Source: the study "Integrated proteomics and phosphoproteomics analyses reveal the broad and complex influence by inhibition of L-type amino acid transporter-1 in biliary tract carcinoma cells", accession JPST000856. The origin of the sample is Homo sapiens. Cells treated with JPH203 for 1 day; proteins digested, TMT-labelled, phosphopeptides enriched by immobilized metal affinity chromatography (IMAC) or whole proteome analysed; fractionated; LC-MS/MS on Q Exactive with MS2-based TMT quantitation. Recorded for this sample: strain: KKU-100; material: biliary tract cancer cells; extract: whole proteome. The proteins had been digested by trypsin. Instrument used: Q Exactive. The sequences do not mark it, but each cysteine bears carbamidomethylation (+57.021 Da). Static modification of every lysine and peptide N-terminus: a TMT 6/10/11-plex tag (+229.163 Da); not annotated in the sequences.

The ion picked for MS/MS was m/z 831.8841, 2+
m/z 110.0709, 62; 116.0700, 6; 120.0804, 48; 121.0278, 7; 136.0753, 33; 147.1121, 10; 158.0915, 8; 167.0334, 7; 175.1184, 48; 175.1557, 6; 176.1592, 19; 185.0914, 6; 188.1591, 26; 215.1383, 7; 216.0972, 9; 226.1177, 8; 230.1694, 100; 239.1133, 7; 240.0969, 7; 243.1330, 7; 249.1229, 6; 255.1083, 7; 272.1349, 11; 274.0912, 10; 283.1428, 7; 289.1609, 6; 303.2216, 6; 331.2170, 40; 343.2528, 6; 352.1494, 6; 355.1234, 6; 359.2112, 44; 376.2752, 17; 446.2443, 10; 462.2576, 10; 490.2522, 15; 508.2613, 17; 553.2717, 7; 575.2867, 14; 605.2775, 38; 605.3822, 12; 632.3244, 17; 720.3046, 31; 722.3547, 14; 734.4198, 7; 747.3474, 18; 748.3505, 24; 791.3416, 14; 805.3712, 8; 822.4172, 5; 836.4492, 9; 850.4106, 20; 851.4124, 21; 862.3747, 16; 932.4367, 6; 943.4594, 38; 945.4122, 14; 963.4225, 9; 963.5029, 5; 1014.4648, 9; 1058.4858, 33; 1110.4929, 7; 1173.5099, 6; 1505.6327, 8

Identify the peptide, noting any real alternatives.
- EMN[+0.9840]DAATFYTNR - 99%

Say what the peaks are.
[(120.0804, "imm(F)"), (136.0753, "imm(Y)"), (158.0915, "y(1)-NH3"), (175.1184, "y(1)"), (216.0972, "internal TN"), (230.1694, "tag ion"), (249.1229, "internal TF"), (272.1349, "y(2)-NH3"), (289.1609, "y(2)"), (331.2170, "a(1)"), (359.2112, "b(1)"), (462.2576, "a(2)"), (490.2522, "b(2)"), (553.2717, "y(4)"), (605.2775, "b(3)"), (720.3046, "b(4)"), (791.3416, "b(5)"), (862.3747, "b(6)"), (943.4594, "y(8)"), (945.4122, "b(7)-H2O"), (963.4225, "b(7)"), (1058.4858, "y(9)"), (1110.4929, "b(8)"), (1173.5099, "y(10)")]

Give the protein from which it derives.
Adenylyl cyclase-associated protein 2 (CAP2, P40123), residues 158 to 169.

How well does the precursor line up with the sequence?
m/z (calc) = 831.8852; error = -1.3 ppm.

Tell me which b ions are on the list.
b1, b2, b3, b4, b5, b6, b7 and b8.

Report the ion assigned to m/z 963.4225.
The annotation at m/z 963.4225 is b(7), which stands for the first 7 residues (EMNDAAT), charge 1+.